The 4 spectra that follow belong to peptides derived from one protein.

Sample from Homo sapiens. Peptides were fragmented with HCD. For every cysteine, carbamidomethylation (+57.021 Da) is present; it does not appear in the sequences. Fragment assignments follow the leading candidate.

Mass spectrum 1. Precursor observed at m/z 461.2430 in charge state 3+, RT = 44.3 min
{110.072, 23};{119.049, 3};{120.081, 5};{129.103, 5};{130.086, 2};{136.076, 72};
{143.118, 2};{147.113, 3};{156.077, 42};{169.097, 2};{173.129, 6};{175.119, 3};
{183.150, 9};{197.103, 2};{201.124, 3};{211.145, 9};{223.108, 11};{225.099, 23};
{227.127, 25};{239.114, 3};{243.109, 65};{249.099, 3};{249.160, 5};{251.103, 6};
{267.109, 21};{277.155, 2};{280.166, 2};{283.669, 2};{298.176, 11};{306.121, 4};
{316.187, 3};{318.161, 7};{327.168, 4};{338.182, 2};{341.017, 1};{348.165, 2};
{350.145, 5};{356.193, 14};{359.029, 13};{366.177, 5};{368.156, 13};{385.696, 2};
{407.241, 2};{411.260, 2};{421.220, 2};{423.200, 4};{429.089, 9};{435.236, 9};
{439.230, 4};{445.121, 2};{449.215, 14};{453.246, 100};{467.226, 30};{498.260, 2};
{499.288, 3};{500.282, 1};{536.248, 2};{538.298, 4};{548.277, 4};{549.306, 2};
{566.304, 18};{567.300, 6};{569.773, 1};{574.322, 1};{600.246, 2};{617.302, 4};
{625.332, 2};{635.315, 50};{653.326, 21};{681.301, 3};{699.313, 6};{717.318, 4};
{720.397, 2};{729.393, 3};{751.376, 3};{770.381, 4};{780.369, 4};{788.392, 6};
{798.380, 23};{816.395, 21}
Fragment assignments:
mz,ion
156.077,y1 +H
243.109,y2 +S
356.193,y3 +L
453.246,y4 +P
227.127,y4²⁺
283.669,y5²⁺ +L
729.393,y6 +Y
267.109,b2 +HE
368.156,b3 +T
467.226,b4 +V
653.326,b6 +VS
327.168,b6²⁺
816.395,b7 +Y
225.099,y2-H2O
338.182,y3-H2O
435.236,y4-H2O
549.306,y10-H2O²⁺
249.099,b2-H2O
350.145,b3-H2O
449.215,b4-H2O
635.315,b6-H2O
318.161,b6-H2O²⁺
798.380,b7-H2O
239.114,a2
439.230,a4
625.332,a6
788.392,a7
173.129,int. TV-CO
183.150,int. LP-CO
201.124,int. TV
211.145,int. LP
223.108,int. SY-CO
249.160,int. YL-CO
251.103,int. SY
277.155,int. YL
280.166,int. PLS-H2O
298.176,int. PLS
411.260,int. LPLS
110.072,Imm-H
136.076,Imm-Y
Candidate: HETVVSYLPLSH (confidence 99%)

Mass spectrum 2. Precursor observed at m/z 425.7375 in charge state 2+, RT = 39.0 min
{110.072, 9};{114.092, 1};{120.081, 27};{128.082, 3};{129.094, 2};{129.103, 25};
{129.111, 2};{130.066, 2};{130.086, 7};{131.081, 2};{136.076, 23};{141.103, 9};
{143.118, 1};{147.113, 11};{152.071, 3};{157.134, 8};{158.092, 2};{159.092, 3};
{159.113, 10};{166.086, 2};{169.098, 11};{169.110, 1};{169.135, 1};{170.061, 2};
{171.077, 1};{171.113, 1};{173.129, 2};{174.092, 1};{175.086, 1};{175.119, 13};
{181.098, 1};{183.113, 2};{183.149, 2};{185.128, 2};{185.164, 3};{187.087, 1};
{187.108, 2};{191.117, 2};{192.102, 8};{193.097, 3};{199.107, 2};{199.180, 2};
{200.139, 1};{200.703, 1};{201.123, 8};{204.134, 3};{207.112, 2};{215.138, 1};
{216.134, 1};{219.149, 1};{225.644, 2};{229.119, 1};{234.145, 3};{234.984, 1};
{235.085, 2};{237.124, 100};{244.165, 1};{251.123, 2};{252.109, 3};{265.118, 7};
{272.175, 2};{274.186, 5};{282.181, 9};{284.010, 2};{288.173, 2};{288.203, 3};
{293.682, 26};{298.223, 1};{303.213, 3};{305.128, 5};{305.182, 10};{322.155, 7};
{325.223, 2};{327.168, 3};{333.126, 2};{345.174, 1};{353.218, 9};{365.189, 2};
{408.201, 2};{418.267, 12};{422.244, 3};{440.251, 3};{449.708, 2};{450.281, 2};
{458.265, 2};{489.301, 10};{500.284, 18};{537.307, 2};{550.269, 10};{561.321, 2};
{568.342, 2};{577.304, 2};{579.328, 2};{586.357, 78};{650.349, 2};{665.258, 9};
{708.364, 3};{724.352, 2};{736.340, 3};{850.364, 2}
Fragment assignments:
mz,ion
147.113,y1 +K
234.145,y2 +S
305.182,y3 +A
418.267,y4 +L
489.301,y5 +A
586.357,y6 +P
293.682,y6²⁺
265.118,b2 +TY
129.103,y1-H2O
130.086,y1-NH3
216.134,y2-H2O
201.123,y4-NH3²⁺
568.342,y6-H2O
237.124,a2
141.103,int. PA-CO
157.134,int. AL-CO
169.098,int. PA
185.128,int. AL
282.181,int. PAL
353.218,int. PALA
440.251,int. PALAS
136.076,Imm-Y
Candidate: TYPALASK (confidence 99%)

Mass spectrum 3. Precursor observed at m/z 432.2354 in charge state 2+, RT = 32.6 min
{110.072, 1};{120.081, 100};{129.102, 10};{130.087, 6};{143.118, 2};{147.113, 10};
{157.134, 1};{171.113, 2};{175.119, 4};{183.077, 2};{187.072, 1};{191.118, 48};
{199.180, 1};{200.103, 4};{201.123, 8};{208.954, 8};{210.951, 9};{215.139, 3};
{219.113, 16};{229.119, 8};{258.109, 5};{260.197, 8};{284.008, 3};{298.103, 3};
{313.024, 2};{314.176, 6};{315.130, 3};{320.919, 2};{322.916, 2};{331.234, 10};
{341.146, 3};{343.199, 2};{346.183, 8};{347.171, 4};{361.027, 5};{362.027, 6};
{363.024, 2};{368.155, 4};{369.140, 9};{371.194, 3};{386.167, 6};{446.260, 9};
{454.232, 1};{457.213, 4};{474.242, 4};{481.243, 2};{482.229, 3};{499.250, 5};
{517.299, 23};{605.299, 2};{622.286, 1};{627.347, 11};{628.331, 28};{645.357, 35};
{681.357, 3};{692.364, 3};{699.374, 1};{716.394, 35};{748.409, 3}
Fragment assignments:
mz,ion
147.113,y1 +K
260.197,y2 +L
331.234,y3 +A
446.260,y4 +D
517.299,y5 +A
645.357,y6 +Q
716.394,y7 +A
219.113,b2 +FA
347.171,b3 +Q
129.102,y1-H2O
130.087,y1-NH3
627.347,y6-H2O
628.331,y6-NH3
314.176,y6-H2O²⁺
699.374,y7-NH3
191.118,a2
187.072,int. AD
200.103,int. AQ
258.109,int. ADA
315.130,int. QAD
371.194,int. ADAL
386.167,int. AQAD
120.081,Imm-F
Candidate: FAQADALK (confidence 99%)

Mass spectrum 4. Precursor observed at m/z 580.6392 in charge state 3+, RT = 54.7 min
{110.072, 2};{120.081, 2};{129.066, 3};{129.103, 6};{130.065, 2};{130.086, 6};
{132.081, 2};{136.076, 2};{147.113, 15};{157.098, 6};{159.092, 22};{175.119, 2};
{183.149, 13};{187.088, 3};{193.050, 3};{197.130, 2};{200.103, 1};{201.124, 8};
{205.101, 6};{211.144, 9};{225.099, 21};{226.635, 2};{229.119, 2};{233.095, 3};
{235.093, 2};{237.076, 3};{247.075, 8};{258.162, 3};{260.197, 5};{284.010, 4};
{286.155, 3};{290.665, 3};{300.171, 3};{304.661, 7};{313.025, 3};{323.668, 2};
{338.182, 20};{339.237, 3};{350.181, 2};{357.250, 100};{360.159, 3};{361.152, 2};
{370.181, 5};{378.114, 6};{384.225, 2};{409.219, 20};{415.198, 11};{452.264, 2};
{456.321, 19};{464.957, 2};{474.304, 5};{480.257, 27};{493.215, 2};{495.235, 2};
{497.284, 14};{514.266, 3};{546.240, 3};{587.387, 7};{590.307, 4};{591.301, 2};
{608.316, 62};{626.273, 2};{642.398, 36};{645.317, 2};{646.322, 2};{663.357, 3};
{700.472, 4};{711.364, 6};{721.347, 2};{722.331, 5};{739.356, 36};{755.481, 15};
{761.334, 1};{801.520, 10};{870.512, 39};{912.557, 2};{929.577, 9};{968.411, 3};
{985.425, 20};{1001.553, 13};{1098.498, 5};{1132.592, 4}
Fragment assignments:
mz,ion
147.113,y1 +K
260.197,y2 +I
357.250,y3 +P
456.321,y4 +V
642.398,y5 +W
755.481,y6 +I
870.512,y7 +D
1001.553,y8 +M
1132.592,y9 +M
225.099,b2 +SH
338.182,b3 +I
409.219,b4 +A
480.257,b5 +A
608.316,b6 +Q
304.661,b6²⁺
739.356,b7 +M
370.181,b7²⁺
985.425,b9 +MD
493.215,b9²⁺
129.103,y1-H2O
130.086,y1-NH3
339.237,y3-H2O
590.307,b6-H2O
721.347,b7-H2O
722.331,b7-NH3
452.264,a5
711.364,a7
183.149,int. PI-CO
197.130,int. VP
200.103,int. AQ
201.124,int. DI-CO
211.144,int. PI
229.119,int. DI
247.075,int. MD
258.162,int. WV-CO
286.155,int. WV
300.171,int. IW
360.159,int. MDI
378.114,int. MMD
384.225,int. IAAQ
415.198,int. DIW
514.266,int. DIWV
546.240,int. MDIW
110.072,Imm-H
159.092,Imm-W
Candidate: SHIAAQMMDIWVPIK (confidence 99%)

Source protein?
Long-chain-fatty-acid--CoA ligase ACSBG2 (ACSBG2, Q5FVE4).

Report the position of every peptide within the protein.
TYPALASK (66-73), HETVVSYLPLSH (264-275), SHIAAQMMDIWVPIK (274-288), FAQADALK (295-302).

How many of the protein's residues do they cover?
The protein has 666 residues and they cover 41 of them (6%).